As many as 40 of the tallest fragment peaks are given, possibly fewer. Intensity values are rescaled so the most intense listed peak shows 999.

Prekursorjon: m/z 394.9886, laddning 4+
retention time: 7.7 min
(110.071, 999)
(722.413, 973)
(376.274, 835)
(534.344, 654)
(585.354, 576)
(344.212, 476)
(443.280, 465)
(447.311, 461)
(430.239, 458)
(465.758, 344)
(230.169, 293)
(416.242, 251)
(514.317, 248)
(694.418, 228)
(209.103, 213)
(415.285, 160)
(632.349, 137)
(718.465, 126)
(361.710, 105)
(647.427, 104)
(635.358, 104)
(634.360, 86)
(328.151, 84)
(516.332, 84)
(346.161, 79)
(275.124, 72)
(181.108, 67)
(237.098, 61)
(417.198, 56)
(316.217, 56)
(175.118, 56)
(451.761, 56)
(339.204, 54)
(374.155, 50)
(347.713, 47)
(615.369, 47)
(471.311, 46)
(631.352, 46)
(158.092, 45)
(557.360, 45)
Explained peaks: 376.27 y1 | 447.31 y2 | 534.34 y3 | 647.43 y4 | 718.47 y5 | 344.21 b1 | 443.28 b2 | 514.32 b3 | 585.35 b4 | 722.41 b5 | 361.71 b5++ | 430.24 b6++ | 465.76 b7++ | 516.33 y3-H2O | 316.22 a1 | 415.29 a2 | 557.36 a4 | 694.42 a5 | 181.11 int. AH-CO | 209.10 int. AH | 275.12 int. HH | 346.16 int. AHH | 417.20 int. AAHH | 110.07 immonium H | 230.17 intact tag
Ranked matches:
- (+229.16)-NVAAHHAISAK(+229.16) (prob. 99%)
Molecular formula: C64[13C]8H119N19[15N]2O18
Intensity explained: 87%
Cleavages seen: 10 of 10
Protein match: Calnexin-like protein (CTHT_0053590, G0SBH4)
Residues: 117-127
Protein's organism: Chaetomium thermophilum
Observed mass: 1575.925 Da
Residues whose order the peaks leave open: none

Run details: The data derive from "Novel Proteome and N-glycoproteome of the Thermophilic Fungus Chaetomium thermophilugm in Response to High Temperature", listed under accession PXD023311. The sample comes from Thermochaetoides thermophila. Conditions of this sample: strain: CGMCC 3.17990; material: mycelium; medium: CCM medium; time: 3 days growth; temperature: 30, 50 and 55 °C mixed in one TMT set; fraction: 16. For digestion, trypsin was used. Acquired on Q Exactive Plus with HCD.